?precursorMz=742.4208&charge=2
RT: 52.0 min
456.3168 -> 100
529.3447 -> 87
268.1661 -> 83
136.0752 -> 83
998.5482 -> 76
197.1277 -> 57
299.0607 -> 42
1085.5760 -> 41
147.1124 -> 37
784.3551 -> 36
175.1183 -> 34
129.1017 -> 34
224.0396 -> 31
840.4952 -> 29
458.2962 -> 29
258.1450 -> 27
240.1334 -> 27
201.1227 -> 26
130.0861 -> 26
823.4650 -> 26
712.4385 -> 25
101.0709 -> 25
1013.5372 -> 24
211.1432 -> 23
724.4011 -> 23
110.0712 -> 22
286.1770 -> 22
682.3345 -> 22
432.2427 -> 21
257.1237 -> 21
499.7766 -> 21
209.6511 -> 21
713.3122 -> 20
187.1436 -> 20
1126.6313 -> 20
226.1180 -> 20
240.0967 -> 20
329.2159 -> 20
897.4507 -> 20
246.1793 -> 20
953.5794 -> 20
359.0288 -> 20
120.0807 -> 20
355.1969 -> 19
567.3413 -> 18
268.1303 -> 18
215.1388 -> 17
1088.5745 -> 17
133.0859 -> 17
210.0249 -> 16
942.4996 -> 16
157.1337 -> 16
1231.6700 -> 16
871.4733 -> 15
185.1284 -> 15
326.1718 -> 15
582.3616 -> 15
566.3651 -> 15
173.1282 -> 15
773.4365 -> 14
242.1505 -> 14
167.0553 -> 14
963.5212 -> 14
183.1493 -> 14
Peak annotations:
ion	m/z
Imm-Q	101.0709
y1-H2O	129.1017
y1-NH3	130.0861
y1	147.1124
a2	187.1436
b2-H2O	197.1277
b2	215.1388
b3-H2O	268.1661
b3	286.1770
y4	432.2427
y9++	499.7766
internal PQDLID	682.3345
y7	773.4365
y9	998.5482
y10	1085.5760
Ranked matches: {"LTALSPQDLIDLGK": "95%", "LTALSPQDIIDLGK": "5%"}
I/L variants: identical fragment masses.
Calculated mass: 1482.8294 Da
Mass error: -1.6 ppm
Bond coverage: 7 of 13
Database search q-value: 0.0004
Precursor neutral mass: 1482.827 Da
Order not shown by the fragments: L1-T2, P6-Q7, D8-I10, D11-G13
Further peaks fit a co-eluting peptide: AAQQNAEAIVDYLQQQPLVK [z=3] - y2 246.1793, y4 456.3168, b8 784.3551, y7 840.4952, y8 953.5794, y10 1231.6700

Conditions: Proteins were cut into peptides with trypsin. MS instrument: Q Exactive HF.